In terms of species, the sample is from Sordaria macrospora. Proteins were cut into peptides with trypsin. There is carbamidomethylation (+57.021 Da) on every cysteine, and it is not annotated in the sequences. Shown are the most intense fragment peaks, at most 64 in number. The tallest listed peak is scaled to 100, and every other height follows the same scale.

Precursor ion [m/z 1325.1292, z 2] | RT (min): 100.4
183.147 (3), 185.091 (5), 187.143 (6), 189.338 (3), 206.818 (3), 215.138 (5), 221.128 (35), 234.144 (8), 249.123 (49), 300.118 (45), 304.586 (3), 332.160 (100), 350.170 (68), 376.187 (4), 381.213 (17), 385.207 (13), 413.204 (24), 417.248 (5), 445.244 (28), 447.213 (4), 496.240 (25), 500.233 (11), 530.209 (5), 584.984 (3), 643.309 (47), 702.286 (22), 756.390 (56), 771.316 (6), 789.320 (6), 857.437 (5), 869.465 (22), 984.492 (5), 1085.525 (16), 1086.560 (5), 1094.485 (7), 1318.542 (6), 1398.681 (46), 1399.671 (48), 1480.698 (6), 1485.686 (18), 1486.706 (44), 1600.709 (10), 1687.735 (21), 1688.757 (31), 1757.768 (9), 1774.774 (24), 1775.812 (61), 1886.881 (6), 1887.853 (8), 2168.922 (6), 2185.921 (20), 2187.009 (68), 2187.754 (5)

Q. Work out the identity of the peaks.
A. 185.091 = internal PS, 187.143 = internal TL-CO, 215.138 = internal TL, 221.128 = a2, 234.144 = y2, 249.123 = b2, 300.118 = internal PSD, 332.160 = b3-H2O, 350.170 = b3, 376.187 = internal LFD, 381.213 = y3, 413.204 = internal LPSD, 445.244 = b4-H2O, 496.240 = y4, 500.233 = internal PSDIS, 530.209 = internal PSETD, 643.309 = y5, 756.390 = y6, 857.437 = b8-H2O, 869.465 = y7, 984.492 = y8, 1398.681 = y12, 1485.686 = y13, 1600.709 = y14, 1757.768 = y16-NH3, 1774.774 = y16, 1887.853 = y17, 2187.009 = y20

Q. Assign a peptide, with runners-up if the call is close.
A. TFTLPSDISSDSPSETDILFDFSK (99%)

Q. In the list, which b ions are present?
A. b2 and b3.

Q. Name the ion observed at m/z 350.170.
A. m/z 350.170 is due to b3, that is, the first 3 residues (TFT), charge 1+.

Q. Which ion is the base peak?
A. m/z: 332.160 | Ion: b3-H2O | Description: the first 3 residues (TFT), charge 1+ after loss of water

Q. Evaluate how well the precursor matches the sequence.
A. Calculation gives m/z 1325.1263, hence an error of +2.2 ppm.